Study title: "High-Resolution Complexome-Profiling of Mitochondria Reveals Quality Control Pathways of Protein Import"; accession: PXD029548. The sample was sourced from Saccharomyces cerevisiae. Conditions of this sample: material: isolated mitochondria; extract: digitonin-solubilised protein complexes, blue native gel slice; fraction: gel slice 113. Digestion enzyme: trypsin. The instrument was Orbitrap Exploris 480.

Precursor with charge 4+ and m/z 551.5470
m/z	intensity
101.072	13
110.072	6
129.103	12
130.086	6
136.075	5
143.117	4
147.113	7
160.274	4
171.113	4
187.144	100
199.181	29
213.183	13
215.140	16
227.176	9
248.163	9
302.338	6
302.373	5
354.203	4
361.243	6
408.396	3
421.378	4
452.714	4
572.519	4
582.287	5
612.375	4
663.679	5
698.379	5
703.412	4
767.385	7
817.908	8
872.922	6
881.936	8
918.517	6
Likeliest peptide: TILIQTHEM(+15.99)TTSKDNILTK
Chance of being right: 0.99
Mods: oxidation on M9
Molecular formula: C94H163N25O33S
Theoretical neutral mass: 2202.1566 Da
Error: +1.0 ppm
Explained intensity: 78%
Protein match: Altered inheritance of mitochondria protein 24, mitochondrial (AIM24, P47127)
Position in protein: 316-334
Order taken from the database: T1-I2, H7-T11, S12-K13, D14-I16
Ion assignments: 147.113 = y1; 248.163 = y2; 361.243 = y3; 703.412 = y6; 918.517 = y8; 767.385 = y13^2; 817.908 = y14^2; 881.936 = y15^2; 663.679 = y17^3; 215.140 = b2; 129.103 = y1-H2O; 130.086 = y1-NH3; 872.922 = y15-H2O^2; 187.144 = a2; 199.181 = internal-IL-CO; 227.176 = internal-IL; 101.072 = imm Q; 110.072 = imm H